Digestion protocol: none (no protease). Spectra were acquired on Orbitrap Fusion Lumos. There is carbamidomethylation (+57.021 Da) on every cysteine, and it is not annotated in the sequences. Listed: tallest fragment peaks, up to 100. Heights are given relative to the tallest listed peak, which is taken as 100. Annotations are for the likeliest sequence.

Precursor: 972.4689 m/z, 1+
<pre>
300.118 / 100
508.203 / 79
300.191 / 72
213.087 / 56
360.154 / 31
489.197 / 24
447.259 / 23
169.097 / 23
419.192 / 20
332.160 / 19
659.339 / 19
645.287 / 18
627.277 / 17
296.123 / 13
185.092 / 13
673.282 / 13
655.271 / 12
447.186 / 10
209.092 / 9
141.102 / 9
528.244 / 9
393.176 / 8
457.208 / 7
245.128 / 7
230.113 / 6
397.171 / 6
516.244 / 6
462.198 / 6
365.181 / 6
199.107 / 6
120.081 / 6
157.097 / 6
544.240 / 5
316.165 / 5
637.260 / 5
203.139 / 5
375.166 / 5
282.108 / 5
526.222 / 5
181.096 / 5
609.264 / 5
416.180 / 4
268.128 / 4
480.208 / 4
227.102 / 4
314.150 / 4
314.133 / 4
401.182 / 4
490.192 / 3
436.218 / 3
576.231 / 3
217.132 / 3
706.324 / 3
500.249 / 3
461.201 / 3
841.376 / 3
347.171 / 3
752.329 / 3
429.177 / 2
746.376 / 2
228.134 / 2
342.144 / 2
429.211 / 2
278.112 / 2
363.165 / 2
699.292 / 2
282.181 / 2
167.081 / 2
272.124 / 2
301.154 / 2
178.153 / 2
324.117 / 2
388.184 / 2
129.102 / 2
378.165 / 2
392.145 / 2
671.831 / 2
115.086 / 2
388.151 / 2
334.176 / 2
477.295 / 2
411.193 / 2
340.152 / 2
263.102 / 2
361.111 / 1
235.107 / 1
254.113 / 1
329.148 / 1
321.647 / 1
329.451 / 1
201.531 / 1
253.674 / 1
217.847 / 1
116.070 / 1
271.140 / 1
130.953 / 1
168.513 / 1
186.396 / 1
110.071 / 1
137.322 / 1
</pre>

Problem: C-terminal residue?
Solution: L/I, leucine or isoleucine.

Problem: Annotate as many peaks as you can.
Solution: {"y2": 203.14, "y3": 300.19, "y4": 447.26, "y6": 659.34, "y7": 746.38, "b2": 227.10, "b3": 314.13, "b6": 673.28, "b8": 841.38, "y3-H2O": 282.18, "b4-H2O": 393.18, "b5-H2O": 508.20, "b6-H2O": 655.27, "b7-H2O": 752.33, "a2": 199.11, "a6": 645.29, "internal SPD-H2O": 282.11, "internal SPD": 300.12, "internal FPA": 316.17, "internal PDF": 360.15, "internal PSPD": 397.17, "internal SPDF": 447.19, "internal PDFP": 457.21, "internal PDFPA": 528.24, "internal PSPDF": 544.24, "immonium F": 120.08}

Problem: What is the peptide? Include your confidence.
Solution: EPSPDFPAL [99%]

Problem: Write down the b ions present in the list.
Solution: b2, b3, b6 and b8.

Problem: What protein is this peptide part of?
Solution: Phosphatidylinositol 3-kinase regulatory subunit beta (PIK3R2, O00459), residues 274 to 282.

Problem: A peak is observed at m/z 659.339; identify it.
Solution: m/z 659.339 represents y6, namely the last 6 residues (PDFPAL), charge 1+.